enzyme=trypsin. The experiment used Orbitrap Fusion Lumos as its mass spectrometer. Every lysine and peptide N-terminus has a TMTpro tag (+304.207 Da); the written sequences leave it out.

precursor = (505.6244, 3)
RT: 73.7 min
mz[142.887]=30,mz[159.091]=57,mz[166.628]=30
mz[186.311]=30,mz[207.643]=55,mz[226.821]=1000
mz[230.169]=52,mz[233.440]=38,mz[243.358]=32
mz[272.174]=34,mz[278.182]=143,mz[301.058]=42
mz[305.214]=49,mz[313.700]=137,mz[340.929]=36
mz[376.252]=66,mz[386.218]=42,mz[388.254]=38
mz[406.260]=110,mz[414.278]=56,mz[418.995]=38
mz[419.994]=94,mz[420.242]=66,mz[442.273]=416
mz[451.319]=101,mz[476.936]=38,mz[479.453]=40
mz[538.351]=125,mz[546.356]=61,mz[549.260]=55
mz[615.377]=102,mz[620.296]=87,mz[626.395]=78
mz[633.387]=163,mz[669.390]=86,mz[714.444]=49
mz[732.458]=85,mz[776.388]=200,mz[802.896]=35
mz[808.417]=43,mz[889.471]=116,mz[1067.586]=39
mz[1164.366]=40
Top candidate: HLALGVAGWMR
ID confidence: firm, 99%
Formula: C63[13C]7H112N18[15N]2O15S
Intensity explained: 33%
Cleavages seen: 6 of 10
Neutral mass: 1513.851 Da
Residues the ladder does not order: G5-V6, G8-R11
Peak assignments: 549.260 y4, 620.296 y5, 776.388 y7, 889.471 y8, 442.273 b1, 278.182 b2^2, 626.395 b3, 313.700 b3^2, 414.278 a1, 159.091 imm W, 305.214 whole tag